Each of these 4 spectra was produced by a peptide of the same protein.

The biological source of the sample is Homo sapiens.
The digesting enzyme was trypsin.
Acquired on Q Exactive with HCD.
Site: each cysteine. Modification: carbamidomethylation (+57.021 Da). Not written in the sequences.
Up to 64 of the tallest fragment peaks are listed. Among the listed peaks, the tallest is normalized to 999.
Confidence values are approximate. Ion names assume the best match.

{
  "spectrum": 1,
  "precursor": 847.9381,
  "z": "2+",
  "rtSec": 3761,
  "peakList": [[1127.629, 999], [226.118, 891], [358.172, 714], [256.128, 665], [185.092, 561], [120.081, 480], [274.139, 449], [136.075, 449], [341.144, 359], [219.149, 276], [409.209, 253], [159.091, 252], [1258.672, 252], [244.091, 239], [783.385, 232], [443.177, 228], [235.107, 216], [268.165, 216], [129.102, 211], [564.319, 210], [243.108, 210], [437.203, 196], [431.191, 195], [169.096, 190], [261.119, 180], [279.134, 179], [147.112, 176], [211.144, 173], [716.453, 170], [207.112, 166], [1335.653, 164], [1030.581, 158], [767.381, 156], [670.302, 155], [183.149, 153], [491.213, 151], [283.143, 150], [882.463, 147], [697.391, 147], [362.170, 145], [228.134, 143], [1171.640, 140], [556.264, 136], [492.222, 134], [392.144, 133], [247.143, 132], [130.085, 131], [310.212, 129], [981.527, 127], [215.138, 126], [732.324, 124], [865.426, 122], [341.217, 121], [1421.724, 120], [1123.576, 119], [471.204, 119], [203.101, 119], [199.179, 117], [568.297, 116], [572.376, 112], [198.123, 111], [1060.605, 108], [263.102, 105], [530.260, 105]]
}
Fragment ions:
147.112,y1
572.376,y5
1030.581,y9
1127.629,y10
564.319,y10(2+)
1258.672,y11
1421.724,y12
203.101,b2
274.139,b3
437.203,b4
129.102,y1-18
130.085,y1-17
185.092,b2-18
256.128,b3-18
409.209,a4
341.217,internal-INL
443.177,internal-PSEE
556.264,internal-PSEEI
670.302,internal-PSEEIN
136.075,imm. Y
Peptide candidates:
* TTAYMPSEEINLVVK, 0.99

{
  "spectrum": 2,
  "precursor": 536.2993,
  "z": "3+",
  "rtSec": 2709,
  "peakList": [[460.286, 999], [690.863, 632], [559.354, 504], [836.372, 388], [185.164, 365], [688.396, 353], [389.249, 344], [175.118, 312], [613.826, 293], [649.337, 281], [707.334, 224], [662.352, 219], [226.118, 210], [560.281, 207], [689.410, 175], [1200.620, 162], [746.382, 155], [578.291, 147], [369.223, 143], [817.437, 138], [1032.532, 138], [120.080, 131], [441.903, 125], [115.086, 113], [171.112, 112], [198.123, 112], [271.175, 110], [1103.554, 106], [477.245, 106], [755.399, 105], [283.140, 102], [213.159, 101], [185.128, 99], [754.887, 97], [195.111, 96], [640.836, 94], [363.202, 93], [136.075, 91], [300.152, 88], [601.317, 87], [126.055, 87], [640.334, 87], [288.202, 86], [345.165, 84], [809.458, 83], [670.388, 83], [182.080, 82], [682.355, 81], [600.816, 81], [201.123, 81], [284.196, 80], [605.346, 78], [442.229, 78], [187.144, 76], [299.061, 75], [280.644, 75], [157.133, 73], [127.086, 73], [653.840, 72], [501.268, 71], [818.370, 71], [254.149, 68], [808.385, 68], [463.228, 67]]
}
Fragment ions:
175.118,y1
288.202,y2
389.249,y3
460.286,y4
559.354,y5
688.396,y6
817.437,y7
1032.532,y10
1103.554,y11
1200.620,y12
600.816,y12(2+)
649.337,y13(2+)
213.159,b2
271.175,y2-17
670.388,y6-18
640.334,y13-18(2+)
185.164,a2
171.112,internal-VA
195.111,internal-PP
226.118,internal-PAG
283.140,internal-PAGG
300.152,internal-EVA
363.202,internal-PPPA
477.245,internal-PPPAGG
601.317,y12(2+) 13C
640.836,y13-18(2+) 13C
Peptide candidates:
* LVPPPAGGTEEVATIR, 0.99

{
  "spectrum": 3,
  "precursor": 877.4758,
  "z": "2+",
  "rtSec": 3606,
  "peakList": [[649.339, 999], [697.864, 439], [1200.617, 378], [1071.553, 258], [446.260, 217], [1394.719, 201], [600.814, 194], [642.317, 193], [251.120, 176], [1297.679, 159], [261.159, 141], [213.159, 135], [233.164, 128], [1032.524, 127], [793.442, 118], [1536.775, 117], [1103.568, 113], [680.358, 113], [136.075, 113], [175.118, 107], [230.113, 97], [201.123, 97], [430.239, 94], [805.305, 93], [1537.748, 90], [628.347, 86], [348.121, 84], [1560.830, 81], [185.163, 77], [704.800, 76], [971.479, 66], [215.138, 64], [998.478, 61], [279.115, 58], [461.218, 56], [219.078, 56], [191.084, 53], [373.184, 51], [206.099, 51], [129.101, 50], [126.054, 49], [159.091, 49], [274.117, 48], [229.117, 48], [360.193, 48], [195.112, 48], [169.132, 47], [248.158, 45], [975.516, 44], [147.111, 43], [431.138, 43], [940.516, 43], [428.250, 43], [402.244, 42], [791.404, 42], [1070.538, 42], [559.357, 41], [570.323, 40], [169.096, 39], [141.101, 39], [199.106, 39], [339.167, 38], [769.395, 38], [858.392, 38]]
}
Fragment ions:
175.118,y1
559.357,y5
975.516,y9
1032.524,y10
1103.568,y11
1200.617,y12
600.814,y12(2+)
1297.679,y13
649.339,y13(2+)
1394.719,y14
697.864,y14(2+)
261.159,b2
233.164,a2
141.101,internal-PA-28
169.096,internal-PA
185.163,internal-LV-28
195.112,internal-PP
201.123,internal-EV-28
213.159,internal-LV
215.138,internal-TI
229.117,internal-EV
Peptide candidates:
* FLVPPPAGGTEEVATIR, 0.99

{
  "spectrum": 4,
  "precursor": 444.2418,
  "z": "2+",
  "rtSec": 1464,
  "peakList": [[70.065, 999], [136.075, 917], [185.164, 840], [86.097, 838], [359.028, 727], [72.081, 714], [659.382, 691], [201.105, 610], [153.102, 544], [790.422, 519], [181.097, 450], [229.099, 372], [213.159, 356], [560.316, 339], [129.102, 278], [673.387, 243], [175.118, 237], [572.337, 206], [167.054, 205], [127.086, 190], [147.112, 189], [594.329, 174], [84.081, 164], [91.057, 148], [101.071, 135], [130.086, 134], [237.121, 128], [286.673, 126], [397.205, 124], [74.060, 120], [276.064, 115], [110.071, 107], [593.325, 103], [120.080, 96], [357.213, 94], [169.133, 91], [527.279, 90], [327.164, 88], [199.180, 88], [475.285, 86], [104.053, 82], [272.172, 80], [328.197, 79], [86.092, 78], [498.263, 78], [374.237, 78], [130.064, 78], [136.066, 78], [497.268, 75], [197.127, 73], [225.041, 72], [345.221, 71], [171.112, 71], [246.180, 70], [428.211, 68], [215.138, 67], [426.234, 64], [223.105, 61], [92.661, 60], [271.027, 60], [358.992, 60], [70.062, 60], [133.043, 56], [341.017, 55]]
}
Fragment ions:
175.118,y1
345.221,y3
560.316,y5
659.382,y6
790.422,y7
229.099,b2
328.197,y3-17
201.105,a2
70.065,imm. P
72.081,imm. V
86.097,imm. L/I
101.071,imm. Q
104.053,imm. M
Peptide candidates:
* PMVSQGLR, 0.98

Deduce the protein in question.
Alpha-2-macroglobulin-like protein 1 (A2ML1, A8K2U0).

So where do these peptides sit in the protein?
FLVPPPAGGTEEVATIR (81-97), LVPPPAGGTEEVATIR (82-97), PMVSQGLR (1115-1122), TTAYMPSEEINLVVK (1253-1267).

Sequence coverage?
40 of the 1454 residues, or 3%.